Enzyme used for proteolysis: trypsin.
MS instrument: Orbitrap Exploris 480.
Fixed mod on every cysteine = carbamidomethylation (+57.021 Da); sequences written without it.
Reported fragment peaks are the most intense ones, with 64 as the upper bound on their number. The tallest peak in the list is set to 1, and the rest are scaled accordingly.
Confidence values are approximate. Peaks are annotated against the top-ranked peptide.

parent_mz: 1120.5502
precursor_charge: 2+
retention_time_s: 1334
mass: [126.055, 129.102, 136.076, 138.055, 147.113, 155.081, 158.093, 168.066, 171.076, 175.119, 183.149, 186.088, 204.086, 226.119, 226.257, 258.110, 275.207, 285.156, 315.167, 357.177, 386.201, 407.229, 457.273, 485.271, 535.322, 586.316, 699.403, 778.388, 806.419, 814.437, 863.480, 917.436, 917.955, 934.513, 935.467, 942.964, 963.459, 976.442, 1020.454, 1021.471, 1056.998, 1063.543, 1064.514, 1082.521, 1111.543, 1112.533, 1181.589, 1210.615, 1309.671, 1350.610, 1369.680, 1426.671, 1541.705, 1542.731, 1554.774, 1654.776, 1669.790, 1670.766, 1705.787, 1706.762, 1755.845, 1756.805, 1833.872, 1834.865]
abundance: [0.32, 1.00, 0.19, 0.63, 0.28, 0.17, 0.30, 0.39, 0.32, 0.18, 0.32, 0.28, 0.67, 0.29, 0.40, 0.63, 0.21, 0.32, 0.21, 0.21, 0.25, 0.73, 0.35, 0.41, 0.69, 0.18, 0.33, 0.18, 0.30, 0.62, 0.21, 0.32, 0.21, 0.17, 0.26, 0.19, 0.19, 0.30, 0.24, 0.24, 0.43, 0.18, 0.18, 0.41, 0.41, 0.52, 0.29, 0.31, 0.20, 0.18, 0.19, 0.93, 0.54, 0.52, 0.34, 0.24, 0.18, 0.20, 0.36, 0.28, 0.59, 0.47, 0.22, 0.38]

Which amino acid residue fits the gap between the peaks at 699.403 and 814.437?
The gap equals 115.034 and corresponds to aspartate (D), which has a residue mass of 115.027.

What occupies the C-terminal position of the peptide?
Lysine, K.

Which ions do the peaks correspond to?
147.113 → y1
407.229 → y3
806.419 → y7
935.467 → y8
1082.521 → y9
1181.589 → y10
1369.680 → y12
1426.671 → y13
1541.705 → y14
1654.776 → y15
1755.845 → y16
963.459 → y18++
315.167 → b3
386.201 → b4
485.271 → b5
586.316 → b6
699.403 → b7
814.437 → b8
1833.872 → b18
917.436 → b18++
129.102 → y1-H2O
1064.514 → y9-H2O
457.273 → a5
1111.543 → p-H2O++
258.110 → internal ADA
357.177 → internal ADAV
136.076 → immonium Y
1834.865 → b18 isotope

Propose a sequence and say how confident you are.
KADAVTLDGGMVFEAGRDPYK
Estimated confidence: high
Next best: n/a

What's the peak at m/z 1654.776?
m/z 1654.776, ion y15, the last 15 residues (LDGGMVFEAGRDPYK), charge 1+.

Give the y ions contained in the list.
y1, y3, y7, y8, y9, y10, y12, y13, y14, y15, y16 and y18.

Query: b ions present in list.
b3, b4, b5, b6, b7, b8 and b18.